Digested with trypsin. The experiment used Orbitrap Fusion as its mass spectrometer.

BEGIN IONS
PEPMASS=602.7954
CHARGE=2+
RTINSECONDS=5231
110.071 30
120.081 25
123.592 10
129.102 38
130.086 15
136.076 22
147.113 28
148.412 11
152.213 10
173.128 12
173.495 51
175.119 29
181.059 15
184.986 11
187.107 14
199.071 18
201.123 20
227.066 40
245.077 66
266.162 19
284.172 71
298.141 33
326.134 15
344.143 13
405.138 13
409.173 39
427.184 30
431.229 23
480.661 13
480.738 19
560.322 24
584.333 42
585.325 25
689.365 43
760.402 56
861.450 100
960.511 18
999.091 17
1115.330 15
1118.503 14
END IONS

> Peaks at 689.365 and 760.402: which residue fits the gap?
The two peaks differ by 71.037; this matches alanine (A), residue mass 71.037.

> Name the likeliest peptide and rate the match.
EDVTAEYIHK, almost certain

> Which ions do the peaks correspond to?
861.450  y7
284.172  y2
245.077  b2
760.402  y6
689.365  y5
227.066  b2-H2O
129.102  y1-H2O
427.184  b4-H2O
110.071  imm. H
147.113  y1
560.322  y4
431.229  y7^2+
136.076  imm. Y
201.123  internal VT
266.162  y2-H2O
960.511  y8
326.134  b3-H2O
130.086  y1-NH3
344.143  b3
173.128  internal VT-CO

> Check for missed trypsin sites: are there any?
None were missed.

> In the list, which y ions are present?
y1, y2, y4, y5, y6, y7 and y8.